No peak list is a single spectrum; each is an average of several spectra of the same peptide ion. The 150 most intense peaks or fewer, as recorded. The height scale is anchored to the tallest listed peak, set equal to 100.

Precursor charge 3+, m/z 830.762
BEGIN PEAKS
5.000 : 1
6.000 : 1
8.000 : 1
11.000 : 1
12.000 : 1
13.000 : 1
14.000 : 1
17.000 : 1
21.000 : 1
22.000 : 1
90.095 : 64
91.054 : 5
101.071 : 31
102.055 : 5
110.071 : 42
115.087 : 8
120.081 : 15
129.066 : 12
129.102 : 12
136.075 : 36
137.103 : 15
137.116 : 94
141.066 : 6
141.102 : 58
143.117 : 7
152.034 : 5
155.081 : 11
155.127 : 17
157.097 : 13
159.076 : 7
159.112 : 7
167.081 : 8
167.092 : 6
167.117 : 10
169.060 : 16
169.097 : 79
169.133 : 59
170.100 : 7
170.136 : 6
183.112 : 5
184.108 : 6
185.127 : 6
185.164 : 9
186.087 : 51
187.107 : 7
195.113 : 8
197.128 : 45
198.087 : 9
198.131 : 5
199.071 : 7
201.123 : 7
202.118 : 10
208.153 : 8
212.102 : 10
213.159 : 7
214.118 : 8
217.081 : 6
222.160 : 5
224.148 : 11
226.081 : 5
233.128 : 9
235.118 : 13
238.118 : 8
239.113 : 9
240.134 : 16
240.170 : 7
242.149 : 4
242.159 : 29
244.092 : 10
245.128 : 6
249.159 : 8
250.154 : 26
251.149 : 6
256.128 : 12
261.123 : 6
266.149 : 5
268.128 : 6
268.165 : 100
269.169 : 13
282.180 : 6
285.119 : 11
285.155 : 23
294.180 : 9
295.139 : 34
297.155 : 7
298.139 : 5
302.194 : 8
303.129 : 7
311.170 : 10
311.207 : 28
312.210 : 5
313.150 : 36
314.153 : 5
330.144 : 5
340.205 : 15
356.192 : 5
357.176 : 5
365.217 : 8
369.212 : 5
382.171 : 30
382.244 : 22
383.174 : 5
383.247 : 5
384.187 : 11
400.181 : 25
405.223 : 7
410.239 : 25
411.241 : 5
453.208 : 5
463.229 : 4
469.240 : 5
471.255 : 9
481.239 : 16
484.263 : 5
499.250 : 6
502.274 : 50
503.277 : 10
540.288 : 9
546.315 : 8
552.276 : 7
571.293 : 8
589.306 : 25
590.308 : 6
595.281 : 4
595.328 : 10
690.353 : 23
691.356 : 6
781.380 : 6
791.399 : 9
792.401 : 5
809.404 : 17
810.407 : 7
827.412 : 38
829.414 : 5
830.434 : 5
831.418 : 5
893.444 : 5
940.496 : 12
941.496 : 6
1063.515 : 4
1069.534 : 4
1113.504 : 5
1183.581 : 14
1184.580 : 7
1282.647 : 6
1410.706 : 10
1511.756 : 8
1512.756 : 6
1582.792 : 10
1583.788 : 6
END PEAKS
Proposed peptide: APVAAPSQSVATGAVNEIHTSPYSK[Label:13C(6)15N(2)] (near certain)
Chemical formula: C102[13C]6H172N28[15N]2O37; Bond coverage: 17 of 24; Protein match: Sulfite reductase [NADPH] flavoprotein alpha-component (cysJ, P38038); Location: 209-233; Residues the ladder does not order: A1-P2, P6-V10, G13-A14
Identified fragments: [(101.071, "imm. Q"), (102.055, "imm. E"), (110.071, "imm. H"), (136.075, "imm. Y"), (137.116, "y1-18"), (141.102, "a2"), (155.127, "y1"), (169.097, "b2"), (170.100, "b2 M+1"), (224.148, "y2-18"), (238.118, "int. APS-18"), (240.134, "int. AAP"), (240.170, "a3"), (242.149, "int. VAA"), (242.159, "y2"), (250.154, "b3-18"), (256.128, "int. APS"), (268.165, "b3"), (269.169, "b3 M+1"), (285.119, "int. SQS-18"), (285.155, "int. AVN"), (295.139, "int. PSQ-18"), (303.129, "int. SQS"), (313.150, "int. PSQ"), (314.153, "int. PSQ M+1"), (357.176, "int. NEI"), (382.244, "a5"), (383.247, "a5 M+1"), (384.187, "int. APSQ"), (400.181, "int. PSQS"), (405.223, "y3"), (410.239, "b5"), (411.241, "b5 M+1"), (481.239, "int. EIHT"), (484.263, "y4-18"), (499.250, "int. PSQSV"), (502.274, "y4"), (503.277, "y4 M+1"), (571.293, "y5-18"), (589.306, "y5"), (590.308, "y5 M+1"), (690.353, "y6"), (691.356, "y6 M+1"), (791.399, "b9-18"), (792.401, "b9-18 M+1"), (827.412, "y7"), (940.496, "y8"), (941.496, "y8 M+1"), (1069.534, "y9"), (1183.581, "y10"), (1184.580, "y10 M+1"), (1282.647, "y11"), (1410.706, "y13"), (1511.756, "y14"), (1512.756, "y14 M+1"), (1582.792, "y15"), (1583.788, "y15 M+1")]

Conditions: In terms of species, the sample is from Escherichia coli. Precursors were fragmented using HCD.